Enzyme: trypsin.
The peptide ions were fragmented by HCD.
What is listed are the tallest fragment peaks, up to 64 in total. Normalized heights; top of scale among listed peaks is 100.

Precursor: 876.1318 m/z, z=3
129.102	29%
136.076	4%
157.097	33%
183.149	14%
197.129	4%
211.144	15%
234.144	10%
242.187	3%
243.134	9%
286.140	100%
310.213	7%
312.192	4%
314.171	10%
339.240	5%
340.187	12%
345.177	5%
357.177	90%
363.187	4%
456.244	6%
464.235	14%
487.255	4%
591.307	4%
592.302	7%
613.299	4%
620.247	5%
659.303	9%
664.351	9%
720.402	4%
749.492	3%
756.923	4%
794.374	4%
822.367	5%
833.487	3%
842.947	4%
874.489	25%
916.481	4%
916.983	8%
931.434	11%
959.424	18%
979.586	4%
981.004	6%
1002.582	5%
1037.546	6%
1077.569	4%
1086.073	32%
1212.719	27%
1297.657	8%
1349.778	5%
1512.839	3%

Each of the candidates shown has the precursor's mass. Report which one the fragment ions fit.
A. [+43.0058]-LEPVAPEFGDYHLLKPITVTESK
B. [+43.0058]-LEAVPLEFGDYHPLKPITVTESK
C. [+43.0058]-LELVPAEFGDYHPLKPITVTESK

[+43.0058]-LEAVPLEFGDYHPLKPITVTESK, option B. Matched b and y ions per candidate: 9 for A, 19 for B and 15 for C.

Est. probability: 99%
What each peak is:
234.144 → y2
363.187 → y3
464.235 → y4
664.351 → y6
874.489 → y8
1002.582 → y9
1212.719 → y11
1349.778 → y12
1512.839 → y13
756.923 → y13++
842.947 → y15++
916.481 → y16++
981.004 → y17++
1037.546 → y18++
1086.073 → y19++
157.097 → b1
286.140 → b2
357.177 → b3
456.244 → b4
345.177 → y3-H2O
1077.569 → y19-NH3++
129.102 → a1
183.149 → internal PL-CO
197.129 → internal VP
211.144 → internal PL
242.187 → internal LK
243.134 → internal LE
310.213 → internal VPL
312.192 → internal PIT
339.240 → internal PLK
340.187 → internal PLE
487.255 → internal PLEF
659.303 → internal PLEFGD
136.076 → imm(Y)
916.983 → y16++ iso1